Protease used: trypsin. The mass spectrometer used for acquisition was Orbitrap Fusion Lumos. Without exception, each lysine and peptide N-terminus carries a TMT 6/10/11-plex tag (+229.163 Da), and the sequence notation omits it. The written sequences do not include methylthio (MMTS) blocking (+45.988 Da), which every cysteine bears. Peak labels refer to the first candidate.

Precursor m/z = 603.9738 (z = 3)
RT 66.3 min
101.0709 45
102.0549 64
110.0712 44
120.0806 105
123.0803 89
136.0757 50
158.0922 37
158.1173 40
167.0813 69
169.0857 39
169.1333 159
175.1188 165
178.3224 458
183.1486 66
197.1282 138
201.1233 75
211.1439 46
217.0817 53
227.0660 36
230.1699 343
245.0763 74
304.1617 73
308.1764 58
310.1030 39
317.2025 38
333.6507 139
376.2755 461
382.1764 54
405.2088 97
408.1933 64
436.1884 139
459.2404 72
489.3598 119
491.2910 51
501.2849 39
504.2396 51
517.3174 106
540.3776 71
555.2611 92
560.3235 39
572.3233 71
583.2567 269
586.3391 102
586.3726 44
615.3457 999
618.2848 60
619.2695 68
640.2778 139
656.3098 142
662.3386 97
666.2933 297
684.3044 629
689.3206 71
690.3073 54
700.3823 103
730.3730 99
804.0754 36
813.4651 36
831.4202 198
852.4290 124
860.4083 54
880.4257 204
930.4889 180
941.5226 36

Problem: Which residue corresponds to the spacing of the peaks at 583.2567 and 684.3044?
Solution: The difference is 101.0477, which corresponds to threonine (T), residue mass 101.0477.

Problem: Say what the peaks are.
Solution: 102.0549 is immonium E, 120.0806 is immonium F, 158.0922 is y1-NH3, 169.1333 is int(PV-CO), 175.1188 is y1, 183.1486 is int(PI-CO), 197.1282 is int(PV), 201.1233 is int(VT), 211.1439 is int(PI), 217.0817 is int(TD), 230.1699 is whole tag, 304.1617 is y2, 308.1764 is y5++, 405.2088 is y3, 408.1933 is a2, 436.1884 is b2, 555.2611 is a3, 583.2567 is b3, 615.3457 is y5, 656.3098 is a4, 666.2933 is b4-H2O, 684.3044 is b4, 730.3730 is y6, 831.4202 is y7, 852.4290 is a6, 880.4257 is b6, 930.4889 is y8

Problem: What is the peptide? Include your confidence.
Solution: GCFTPVVTDPITER (almost certain, 99%)
Probable second peptide in the scan: NDLQLQVQAEADGLADAEER (4+), giving 459.2404 is b2, 504.2396 is y4, 572.3233 is b3, 619.2695 is y5, 690.3073 is y6, 700.3823 is b4, 813.4651 is b5, 860.4083 is y8, 941.5226 is b6